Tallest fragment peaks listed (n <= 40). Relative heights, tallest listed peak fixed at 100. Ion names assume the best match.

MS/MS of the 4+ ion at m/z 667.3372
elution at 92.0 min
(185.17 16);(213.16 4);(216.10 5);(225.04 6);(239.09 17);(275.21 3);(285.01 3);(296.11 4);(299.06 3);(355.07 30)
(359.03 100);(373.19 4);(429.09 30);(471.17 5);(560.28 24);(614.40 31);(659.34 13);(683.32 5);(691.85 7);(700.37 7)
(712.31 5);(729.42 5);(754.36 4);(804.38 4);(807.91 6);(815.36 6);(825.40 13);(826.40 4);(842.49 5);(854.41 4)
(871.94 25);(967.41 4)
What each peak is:
ion	m/z
y2	275.21
y5	614.40
y6	729.42
y13++	700.37
y15++	807.91
y17++	871.94
b2	213.16
b3	373.19
b5	683.32
b6	754.36
b7	825.40
y13-NH3++	691.85
a2	185.17
int GAS	216.10
int C[+57.0215]YF	471.17
Sequence: VIC[+57.0215]YFAAVGASQQEGGAEVDPNKKK (highly likely)
Mods: carbamidomethylation on C3; Calculated mass: 2665.3170 Da; Precursor mass error: +1.0 ppm; Backbone bonds with an ion: 11 of 24; Protein: Myosin-4 (unc-54, P02566); Species: Caenorhabditis elegans; Precursor neutral mass: 2665.320 Da

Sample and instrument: The sample was obtained from Caenorhabditis elegans. The study asks how C. elegans encodes a learned salt concentration, and seeks neuronal targets of the kinase PKC-1. Neuron-specific proteins were biotinylated by pan-neuronal TurboID and enriched with streptavidin. Total and phosphopeptide profiles were then compared between pkc-1 loss-of-function mutants and worms expressing gain-of-function pkc-1 pan-neuronally, in triplicate. Experimental condition: material: whole animals, neuronal proteins labelled by TurboID; genotype: pkc-1(nj3) loss of function; pan-neuronal TurboID; time: young adult; extract: streptavidin-enriched proteins, total peptides. Peptides were generated by digestion with trypsin. Fragment spectra were generated by HCD and measured on Q Exactive HF.